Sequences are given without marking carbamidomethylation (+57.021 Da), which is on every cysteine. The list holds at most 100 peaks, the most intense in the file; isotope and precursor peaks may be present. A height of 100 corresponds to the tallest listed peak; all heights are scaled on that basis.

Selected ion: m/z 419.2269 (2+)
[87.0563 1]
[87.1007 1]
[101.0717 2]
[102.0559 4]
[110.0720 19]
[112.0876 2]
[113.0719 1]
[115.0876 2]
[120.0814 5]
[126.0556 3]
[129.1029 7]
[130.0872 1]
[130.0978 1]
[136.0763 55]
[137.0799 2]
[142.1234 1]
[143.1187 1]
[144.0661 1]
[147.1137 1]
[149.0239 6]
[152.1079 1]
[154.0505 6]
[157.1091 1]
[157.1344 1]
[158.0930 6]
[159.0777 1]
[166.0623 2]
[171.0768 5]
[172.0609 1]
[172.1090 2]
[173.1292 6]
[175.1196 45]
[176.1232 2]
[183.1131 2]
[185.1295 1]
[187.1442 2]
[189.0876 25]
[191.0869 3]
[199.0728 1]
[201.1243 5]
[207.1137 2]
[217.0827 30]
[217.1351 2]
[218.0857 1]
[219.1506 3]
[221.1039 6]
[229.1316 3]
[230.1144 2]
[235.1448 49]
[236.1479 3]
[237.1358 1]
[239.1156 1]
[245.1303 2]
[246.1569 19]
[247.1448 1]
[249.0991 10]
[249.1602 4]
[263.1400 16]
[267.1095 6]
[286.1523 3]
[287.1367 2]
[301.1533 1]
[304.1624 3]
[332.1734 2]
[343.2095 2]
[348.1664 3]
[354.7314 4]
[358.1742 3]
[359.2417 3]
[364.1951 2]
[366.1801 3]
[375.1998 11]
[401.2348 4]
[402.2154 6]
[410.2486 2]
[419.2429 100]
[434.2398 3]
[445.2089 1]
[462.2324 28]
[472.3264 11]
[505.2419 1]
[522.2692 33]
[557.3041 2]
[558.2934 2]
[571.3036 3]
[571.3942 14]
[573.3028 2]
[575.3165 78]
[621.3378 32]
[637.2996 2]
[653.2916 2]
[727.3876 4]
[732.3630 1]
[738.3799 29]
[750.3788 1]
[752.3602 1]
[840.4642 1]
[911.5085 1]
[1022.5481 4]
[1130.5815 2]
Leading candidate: VYLSEAR - 0.99
Mods: none
Molecular formula: C37H60N10O12
Precursor mass error: +0.0 ppm
Explained intensity: 54%
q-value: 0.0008
Source protein: Xaa-Pro aminopeptidase (pepPI, A0ABY3Z1R9)
Observed mass: 836.439 Da
Fragment annotation: y5 (575.32), Y immonium (136.08), a2 (235.14), y1 (175.12), internal-SE (217.08), y6 (738.38), y4 (462.23), internal-SE-CO (189.09), y2 (246.16), b2 (263.14), y3 (375.20), internal-LS-CO (173.13), y1-NH3 (158.09), internal-LS (201.12), E immonium (102.06), y2-NH3 (229.13), a2 13C (236.15), y3-NH3 (358.17), y5-NH3 (558.29), b2-H2O (245.13), Y immonium 13C (137.08), R-NH3 immonium (112.09), internal-LS-H2O (183.11), y5-H2O (557.30), y1 13C (176.12), y1-H2O (157.11), y4-NH3 (445.21), internal-SE-H2O (199.07), internal-SE 13C (218.09)

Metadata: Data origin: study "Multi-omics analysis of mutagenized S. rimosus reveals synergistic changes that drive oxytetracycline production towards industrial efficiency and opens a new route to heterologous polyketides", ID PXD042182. The sample material stems from Streptomyces rimosus subsp. rimosus. Cleaved with trypsin. Which instrument? Q Exactive HF. These are deconvoluted peaks, so an ion of higher charge, the precursor included, can appear at its 1+ m/z.